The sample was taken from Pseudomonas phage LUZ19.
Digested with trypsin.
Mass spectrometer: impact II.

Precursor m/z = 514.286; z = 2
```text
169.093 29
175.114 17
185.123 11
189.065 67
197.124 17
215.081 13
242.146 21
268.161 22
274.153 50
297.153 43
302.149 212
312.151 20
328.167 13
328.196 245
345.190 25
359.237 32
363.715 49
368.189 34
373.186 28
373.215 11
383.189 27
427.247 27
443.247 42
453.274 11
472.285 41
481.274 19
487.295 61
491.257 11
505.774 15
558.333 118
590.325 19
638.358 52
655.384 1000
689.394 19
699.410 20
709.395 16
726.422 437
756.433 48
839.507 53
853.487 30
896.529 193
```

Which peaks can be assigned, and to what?
359.237 y3 | 487.295 y4 | 558.333 y5 | 655.384 y6 | 328.196 y6^2 | 726.422 y7 | 363.715 y7^2 | 839.507 y8 | 896.529 y9 | 189.065 b2 | 302.149 b3 | 373.186 b4 | 638.358 y6-NH3 | 709.395 y7-NH3 | 274.153 a3 | 345.190 a4 | 505.774 precursor-NH3^2 | 242.146 int. GIA | 297.153 int. PAQ | 368.189 int. APAQ | 481.274 int. PAQAL

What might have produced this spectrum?
MGIAPAQALR
Probability: 0.99

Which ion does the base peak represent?
Assignment for m/z 655.384: y6, i.e. the last 6 residues (PAQALR), charge 1+.